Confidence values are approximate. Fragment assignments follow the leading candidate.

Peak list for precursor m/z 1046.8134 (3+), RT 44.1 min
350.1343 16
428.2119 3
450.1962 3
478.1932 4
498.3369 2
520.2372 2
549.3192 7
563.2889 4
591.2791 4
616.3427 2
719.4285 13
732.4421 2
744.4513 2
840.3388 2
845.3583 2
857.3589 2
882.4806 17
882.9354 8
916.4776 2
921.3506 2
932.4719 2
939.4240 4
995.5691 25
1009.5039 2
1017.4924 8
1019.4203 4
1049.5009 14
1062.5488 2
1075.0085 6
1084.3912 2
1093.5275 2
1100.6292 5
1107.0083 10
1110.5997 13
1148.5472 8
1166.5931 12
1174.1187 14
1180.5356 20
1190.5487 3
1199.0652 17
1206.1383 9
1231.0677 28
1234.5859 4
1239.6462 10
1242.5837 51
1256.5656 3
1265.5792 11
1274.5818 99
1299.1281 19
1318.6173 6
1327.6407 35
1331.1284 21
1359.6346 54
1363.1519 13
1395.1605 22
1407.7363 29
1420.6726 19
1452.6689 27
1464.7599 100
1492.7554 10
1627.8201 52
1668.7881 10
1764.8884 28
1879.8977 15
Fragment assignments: b3 350.1343, b5 478.1932, y4 549.3192, a6 563.2889, b6 591.2791, y6 719.4285, b16-H2O++ 857.3589, y7 882.4806, y15++ 882.9354, y8 995.5691, y18-CH4SO++ 1017.4924, y18++ 1049.5009, y19-CH4SO++ 1075.0085, y19++ 1107.0083, y9 1110.5997, y20-CH4SO++ 1148.5472, y20++ 1180.5356, y21-CH4SO++ 1199.0652, y21++ 1231.0677, y10 1239.6462, y22-CH4SO++ 1242.5837, y22-H2O++ 1265.5792, y22++ 1274.5818, y23-CH4SO++ 1299.1281, y24-CH4SO++ 1327.6407, y23++ 1331.1284, y24++ 1359.6346, y25-CH4SO++ 1363.1519, y25++ 1395.1605, y12 1407.7363, y26-CH4SO++ 1420.6726, y26++ 1452.6689, y13 1464.7599, y14 1627.8201, y15 1764.8884, y16 1879.8977
Possible sequences:
1) YADAGLSTFDM[+15.9949]ADHYGPAEDLYGIFINR, 0.99
Formula: C141H200N34O46S | Calculated mass: 3137.4077 Da | Error: +3.4 ppm | Share of listed intensity explained: 87% | Cleavages seen: 20 of 27 | Neutral mass: 3137.418 Da | Residues whose order the peaks leave open: Y1-A2, M11-A12, P17-A18, G23-I24, F25-R28

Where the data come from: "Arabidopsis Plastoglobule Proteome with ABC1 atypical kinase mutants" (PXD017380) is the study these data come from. Taxonomy: Arabidopsis thaliana. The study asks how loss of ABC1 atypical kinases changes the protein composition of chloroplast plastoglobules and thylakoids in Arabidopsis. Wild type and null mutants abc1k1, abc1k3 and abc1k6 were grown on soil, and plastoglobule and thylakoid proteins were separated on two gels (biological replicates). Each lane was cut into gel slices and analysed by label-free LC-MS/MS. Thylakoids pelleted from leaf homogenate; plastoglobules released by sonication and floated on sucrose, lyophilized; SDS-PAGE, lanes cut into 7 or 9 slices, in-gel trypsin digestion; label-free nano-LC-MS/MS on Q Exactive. The sample: strain: Col-0; time: 2.5 weeks growth; medium: soil, 16 hour photoperiod. The digest was prepared with trypsin. Instrument | Q Exactive.